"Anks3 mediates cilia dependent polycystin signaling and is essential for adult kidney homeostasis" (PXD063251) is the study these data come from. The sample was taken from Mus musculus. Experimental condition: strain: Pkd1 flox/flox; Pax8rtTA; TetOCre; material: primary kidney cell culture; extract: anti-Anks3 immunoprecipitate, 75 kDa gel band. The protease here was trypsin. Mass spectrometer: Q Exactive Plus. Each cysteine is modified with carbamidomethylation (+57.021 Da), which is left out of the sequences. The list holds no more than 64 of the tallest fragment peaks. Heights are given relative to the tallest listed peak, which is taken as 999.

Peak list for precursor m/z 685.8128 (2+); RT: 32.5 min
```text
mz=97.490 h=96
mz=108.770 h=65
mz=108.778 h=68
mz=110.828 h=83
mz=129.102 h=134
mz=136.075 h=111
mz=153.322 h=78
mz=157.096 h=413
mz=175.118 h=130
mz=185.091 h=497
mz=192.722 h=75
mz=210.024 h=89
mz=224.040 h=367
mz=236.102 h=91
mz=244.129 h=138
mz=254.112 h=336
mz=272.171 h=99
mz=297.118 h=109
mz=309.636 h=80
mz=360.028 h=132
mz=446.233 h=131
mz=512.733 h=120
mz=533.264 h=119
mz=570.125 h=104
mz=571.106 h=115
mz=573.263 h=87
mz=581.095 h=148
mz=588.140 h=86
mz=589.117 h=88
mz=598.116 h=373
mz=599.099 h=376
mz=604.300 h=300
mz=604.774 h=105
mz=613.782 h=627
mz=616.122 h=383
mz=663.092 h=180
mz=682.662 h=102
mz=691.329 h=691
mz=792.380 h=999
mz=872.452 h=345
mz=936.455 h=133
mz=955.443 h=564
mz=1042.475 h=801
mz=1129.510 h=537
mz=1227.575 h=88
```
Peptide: GSPSSYTSASSSPR
Confidence: confident
Lower-ranked matches: none
Modified residues: none; Elemental formula: C55H87N17O24; Matched intensity: 58%; Neutral mass: 1369.611 Da; Stretches of unproven order: G1-S2
What each peak is: 136.075 immonium Y, 157.096 internal SP-CO, 175.118 y1, 185.091 internal SP, 272.171 y2, 446.233 y4, 512.733 y10-H2O 2+, 533.264 y5, 604.300 y6, 604.774 y12-H2O 2+, 613.782 y12 2+, 691.329 y7, 792.380 y8, 955.443 y9, 1042.475 y10, 1129.510 y11